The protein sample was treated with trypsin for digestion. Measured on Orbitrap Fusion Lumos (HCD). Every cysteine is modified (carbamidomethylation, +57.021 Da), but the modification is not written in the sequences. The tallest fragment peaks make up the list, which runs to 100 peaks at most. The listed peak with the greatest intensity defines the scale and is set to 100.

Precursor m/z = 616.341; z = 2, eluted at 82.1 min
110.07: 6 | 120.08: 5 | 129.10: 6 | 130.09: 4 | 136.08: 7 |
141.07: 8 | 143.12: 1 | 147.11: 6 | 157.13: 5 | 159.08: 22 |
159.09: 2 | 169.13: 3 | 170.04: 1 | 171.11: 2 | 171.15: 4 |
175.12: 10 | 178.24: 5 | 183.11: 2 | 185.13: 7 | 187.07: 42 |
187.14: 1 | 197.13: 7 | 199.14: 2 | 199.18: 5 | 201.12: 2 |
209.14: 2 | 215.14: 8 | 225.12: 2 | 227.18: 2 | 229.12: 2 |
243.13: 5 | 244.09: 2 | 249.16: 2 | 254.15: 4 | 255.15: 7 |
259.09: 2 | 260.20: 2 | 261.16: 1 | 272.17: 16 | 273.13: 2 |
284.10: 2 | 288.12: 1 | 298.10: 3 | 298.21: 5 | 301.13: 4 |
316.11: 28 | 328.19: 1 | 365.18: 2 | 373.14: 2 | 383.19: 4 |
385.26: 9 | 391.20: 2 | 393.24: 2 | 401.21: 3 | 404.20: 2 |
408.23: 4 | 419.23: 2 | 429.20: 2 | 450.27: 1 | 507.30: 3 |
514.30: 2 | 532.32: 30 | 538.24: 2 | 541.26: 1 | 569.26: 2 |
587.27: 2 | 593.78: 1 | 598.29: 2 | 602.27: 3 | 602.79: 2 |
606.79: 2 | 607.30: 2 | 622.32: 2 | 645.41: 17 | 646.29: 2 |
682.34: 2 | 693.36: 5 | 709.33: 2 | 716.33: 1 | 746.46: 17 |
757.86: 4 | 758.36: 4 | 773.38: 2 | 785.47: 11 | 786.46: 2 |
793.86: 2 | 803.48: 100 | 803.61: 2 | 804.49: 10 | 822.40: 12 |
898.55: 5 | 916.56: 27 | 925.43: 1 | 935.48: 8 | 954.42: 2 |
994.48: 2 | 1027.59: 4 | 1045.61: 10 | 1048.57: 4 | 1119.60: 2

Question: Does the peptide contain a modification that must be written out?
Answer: Negative.

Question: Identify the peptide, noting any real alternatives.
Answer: {"GEEIGTIFLPR": "99%"}

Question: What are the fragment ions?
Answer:
175.12  y1 +R
272.17  y2 +P
385.26  y3 +L
532.32  y4 +F
645.41  y5 +I
746.46  y6 +T
803.48  y7 +G
916.56  y8 +I
1045.61  y9 +E
187.07  b2 +GE
316.11  b3 +E
429.20  b4 +I
587.27  b6 +GT
255.15  y2-NH3
785.47  y7-H2O
393.24  y7-H2O++
898.55  y8-H2O
450.27  y8-NH3++
1027.59  y9-H2O
514.30  y9-H2O++
298.10  b3-H2O
569.26  b6-H2O
682.34  b7-H2O
159.08  a2
288.12  a3
143.12  internal-IG-CO
171.11  internal-IG
187.14  internal-TI-CO
197.13  internal-TI-H2O
215.14  internal-TI
225.12  internal-EI-H2O
243.13  internal-EI
259.09  internal-EE
261.16  internal-IF
419.23  internal-GTIF
120.08  immonium F
Probable co-eluting peptide: LALLEADVNFK (2+), giving y1 147.11, b2 185.13, b3 298.21, y3 408.23, y5 622.32, y7 822.40, y8 935.48, y9 1048.57